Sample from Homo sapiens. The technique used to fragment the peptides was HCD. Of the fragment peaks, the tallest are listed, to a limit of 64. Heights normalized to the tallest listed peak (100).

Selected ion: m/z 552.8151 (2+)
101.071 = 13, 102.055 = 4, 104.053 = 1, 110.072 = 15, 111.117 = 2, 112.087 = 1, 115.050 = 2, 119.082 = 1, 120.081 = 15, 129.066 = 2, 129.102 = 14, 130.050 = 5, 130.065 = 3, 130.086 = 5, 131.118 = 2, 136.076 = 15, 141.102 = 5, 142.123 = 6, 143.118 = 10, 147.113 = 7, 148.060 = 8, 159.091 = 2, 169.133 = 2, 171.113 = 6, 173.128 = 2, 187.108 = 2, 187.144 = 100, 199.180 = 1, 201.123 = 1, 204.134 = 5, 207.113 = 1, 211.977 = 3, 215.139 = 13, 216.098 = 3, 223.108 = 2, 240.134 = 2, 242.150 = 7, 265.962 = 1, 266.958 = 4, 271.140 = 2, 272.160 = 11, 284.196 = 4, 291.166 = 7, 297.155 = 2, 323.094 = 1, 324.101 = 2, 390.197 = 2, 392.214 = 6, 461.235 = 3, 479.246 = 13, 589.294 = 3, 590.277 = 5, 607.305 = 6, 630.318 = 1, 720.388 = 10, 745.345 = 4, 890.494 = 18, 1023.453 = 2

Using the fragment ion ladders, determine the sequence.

Precursor: m/z 552.8151; charge: 2+; neutral mass: 1103.616 Da.

Take water plus a proton (19.018) as the start and read the y series from the C-terminus:
y1 147.113: +128.095 = K
y2 204.134: +57.021 = G
y3 291.166: +87.032 = S
y4 392.214: +101.048 = T
y5 479.246: +87.032 = S
y6 607.305: +128.059 = Q
y7 720.388: +113.083 = L/I
y9 890.494: +170.106 = a gap (could be A + V, or G + L/I, in either order)
Difference between MH+ and the last y ion: 214.13 = a gap (could be L/I + T, in either order)

b series, reading in from the N-terminus, initial value a proton (1.007):
b2 215.139: +214.132 = a gap (could be L/I + T, in either order)
b3 272.160: +57.021 = G

Given the precursor mass, the b ion at 272.160 and the y ion at 720.388 break bonds that are 113.08 apart: L/I

So far the sequence reads [214.132 Da]GLLQSTSGK, with masses in place of the unread parts. Each L may be isoleucine.

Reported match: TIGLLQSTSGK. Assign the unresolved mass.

Gap 214.132 -> TI (214.132)
The whole peptide comes to 1103.619 Da, against 1103.616 measured.

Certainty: 0.99
Explained peaks: [(101.07, "imm Q"), (129.10, "y1-H2O"), (130.09, "y1-NH3"), (143.12, "internal IG-CO"), (147.11, "y1"), (171.11, "internal IG"), (187.11, "y2-NH3"), (187.14, "a2"), (204.13, "y2"), (215.14, "b2"), (216.10, "internal QS"), (242.15, "internal LQ"), (272.16, "b3"), (284.20, "internal IGL"), (291.17, "y3"), (392.21, "y4"), (461.24, "y5-H2O"), (479.25, "y5"), (589.29, "y6-H2O"), (590.28, "y6-NH3"), (607.31, "y6"), (720.39, "y7"), (890.49, "y9")]